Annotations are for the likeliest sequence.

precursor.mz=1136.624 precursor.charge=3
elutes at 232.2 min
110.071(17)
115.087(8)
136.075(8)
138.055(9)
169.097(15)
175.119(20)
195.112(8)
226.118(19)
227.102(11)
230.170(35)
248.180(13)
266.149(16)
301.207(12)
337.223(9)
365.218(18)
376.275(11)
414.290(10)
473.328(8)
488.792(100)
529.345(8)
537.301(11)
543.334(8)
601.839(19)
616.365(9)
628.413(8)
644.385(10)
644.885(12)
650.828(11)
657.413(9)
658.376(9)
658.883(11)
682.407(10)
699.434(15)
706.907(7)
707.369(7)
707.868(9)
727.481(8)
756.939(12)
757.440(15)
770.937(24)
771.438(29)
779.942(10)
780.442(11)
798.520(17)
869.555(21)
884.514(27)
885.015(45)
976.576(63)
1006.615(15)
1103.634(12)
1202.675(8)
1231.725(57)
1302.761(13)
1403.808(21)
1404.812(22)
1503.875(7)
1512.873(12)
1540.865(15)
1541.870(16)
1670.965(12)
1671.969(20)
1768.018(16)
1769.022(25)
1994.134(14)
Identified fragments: immonium H (110.071) | internal PA (169.097) | y1 (175.119) | internal PP (195.112) | internal PQ (226.118) | internal PE (227.102) | tag ion (230.170) | internal PPA (266.149) | b1 (301.207) | internal PPAV (365.218) | b2 (414.290) | b7-H3PO4²⁺ (488.792) | y4 (529.345) | internal PPAVTA (537.301) | b3 (543.334) | b9-H3PO4²⁺ (601.839) | y11²⁺ (616.365) | y5 (628.413) | b9²⁺ (650.828) | b10-H3PO4²⁺ (658.376) | b10-H3PO4²⁺ isotope (658.883) | b4-NH3 (682.407) | b4 (699.434) | b11-H3PO4²⁺ (706.907) | b10²⁺ (707.369) | b10²⁺ isotope (707.868) | y6 (727.481) | b12-H3PO4²⁺ (770.937) | b12-H3PO4²⁺ isotope (771.438) | y7 (798.520) | y8 (869.555) | y17²⁺ (884.514) | y17²⁺ isotope (885.015) | b7-H3PO4 (976.576) | y9 (1006.615) | b9-H3PO4 (1202.675) | y11 (1231.725) | y12 (1302.761) | y13 (1403.808) | y13 isotope (1404.812) | b12-H3PO4 (1540.865) | b12-H3PO4 isotope (1541.870) | y16 (1670.965) | y16 isotope (1671.969) | y17 (1768.018) | y17 isotope (1769.022)
Ranking: {"[TMT6plex]-AIERPPT[Phospho]PELPQPPAVTAPQHAAVVLLQR as its M+2 isotope": "very likely, 90%", "[TMT6plex]-AIERPPT[Phospho]PELPQ[Deamidated]PPAVTAPQHAAVVLLQR as its M+1 isotope": "long shot, 10%"}
Deamidation and a 13C precursor both add about 1 Da.
Modified residues: a TMT 6/10/11-plex tag on the N-terminus and phosphorylation on T7; Molecular formula: C148[13C]4H251N41[15N]O44P; Theoretical neutral mass: 3404.8537 Da; Matched intensity: 83%; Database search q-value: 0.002; Precursor neutral mass: 3406.850 Da (M+2 peak); Order taken from the database: P5-E9, P11-Q12, P14-V16, P19-Q20, L26-Q28

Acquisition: This one is from Chlamydomonas reinhardtii. Experimental condition: method: TMT 6-plex, Q Exactive Plus. Enzyme: trypsin. Frag. method: HCD.